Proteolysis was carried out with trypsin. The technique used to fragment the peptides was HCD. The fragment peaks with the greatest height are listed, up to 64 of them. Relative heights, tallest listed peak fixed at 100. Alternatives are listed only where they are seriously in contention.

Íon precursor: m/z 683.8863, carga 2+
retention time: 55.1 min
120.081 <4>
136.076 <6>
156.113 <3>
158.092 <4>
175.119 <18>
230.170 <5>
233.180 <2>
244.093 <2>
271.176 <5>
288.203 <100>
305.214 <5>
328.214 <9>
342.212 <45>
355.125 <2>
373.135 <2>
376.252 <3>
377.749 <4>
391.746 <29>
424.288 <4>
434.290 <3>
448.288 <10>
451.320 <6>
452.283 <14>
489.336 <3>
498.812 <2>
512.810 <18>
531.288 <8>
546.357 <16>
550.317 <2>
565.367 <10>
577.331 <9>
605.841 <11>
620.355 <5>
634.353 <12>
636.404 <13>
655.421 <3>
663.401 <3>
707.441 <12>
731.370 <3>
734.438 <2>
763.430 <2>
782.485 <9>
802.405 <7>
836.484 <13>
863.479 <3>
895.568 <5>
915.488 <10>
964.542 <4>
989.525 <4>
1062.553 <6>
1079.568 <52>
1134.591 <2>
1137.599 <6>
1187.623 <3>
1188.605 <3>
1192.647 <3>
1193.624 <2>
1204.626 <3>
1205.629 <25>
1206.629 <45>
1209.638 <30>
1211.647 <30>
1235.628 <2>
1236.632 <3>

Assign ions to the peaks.
imm. F = 120.081, y(1)-NH3 = 158.092, y(1) = 175.119, int(QD) = 244.093, y(2)-NH3 = 271.176, y(2) = 288.203, whole tag = 305.214, int(EQD-H2O) = 355.125, int(EQD) = 373.135, a(1) = 424.288, b(1) = 452.283, y(4) = 531.288, b(2) = 565.367, b(3) = 636.404, b(4) = 707.441, y(6) = 731.370, y(7) = 802.405, b(5) = 836.484, y(8) = 915.488, b(6) = 964.542, b(7) = 1079.568, b(8) = 1192.647

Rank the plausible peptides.
* [+304.2071]-FLAAEQDIR	very high